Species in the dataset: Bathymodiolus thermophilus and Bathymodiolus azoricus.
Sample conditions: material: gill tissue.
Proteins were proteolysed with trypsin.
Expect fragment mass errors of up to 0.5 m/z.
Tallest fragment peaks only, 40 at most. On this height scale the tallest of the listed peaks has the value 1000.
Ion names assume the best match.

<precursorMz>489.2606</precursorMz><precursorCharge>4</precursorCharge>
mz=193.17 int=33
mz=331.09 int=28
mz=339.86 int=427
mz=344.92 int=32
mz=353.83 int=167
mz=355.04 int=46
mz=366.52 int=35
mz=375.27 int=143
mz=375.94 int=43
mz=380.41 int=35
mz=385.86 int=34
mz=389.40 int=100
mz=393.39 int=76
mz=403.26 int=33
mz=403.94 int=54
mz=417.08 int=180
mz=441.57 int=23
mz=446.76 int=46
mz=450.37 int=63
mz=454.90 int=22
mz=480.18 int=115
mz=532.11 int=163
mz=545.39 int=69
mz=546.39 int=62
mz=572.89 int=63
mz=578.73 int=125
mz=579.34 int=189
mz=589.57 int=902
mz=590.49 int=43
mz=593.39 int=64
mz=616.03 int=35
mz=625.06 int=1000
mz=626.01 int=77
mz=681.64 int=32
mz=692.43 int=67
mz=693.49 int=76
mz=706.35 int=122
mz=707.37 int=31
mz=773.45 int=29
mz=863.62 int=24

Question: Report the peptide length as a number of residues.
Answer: Its length is 17 residues.

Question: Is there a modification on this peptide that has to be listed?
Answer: No modification to report.

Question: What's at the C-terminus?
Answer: That is lysine (K).

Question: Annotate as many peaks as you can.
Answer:
mz,ion
193.17,a(2)
353.83,b(6) 2+
385.86,y(7) 2+
389.40,b(7) 2+
417.08,y(11) 3+
446.76,b(8) 2+
532.11,y(9) 2+
578.73,y(15) 3+
589.57,y(10) 2+
625.06,y(11) 2+
681.64,y(12) 2+
706.35,b(6)
707.37,b(6) isotope

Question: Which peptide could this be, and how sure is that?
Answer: GYKEDLADYEIKPTALK 0.99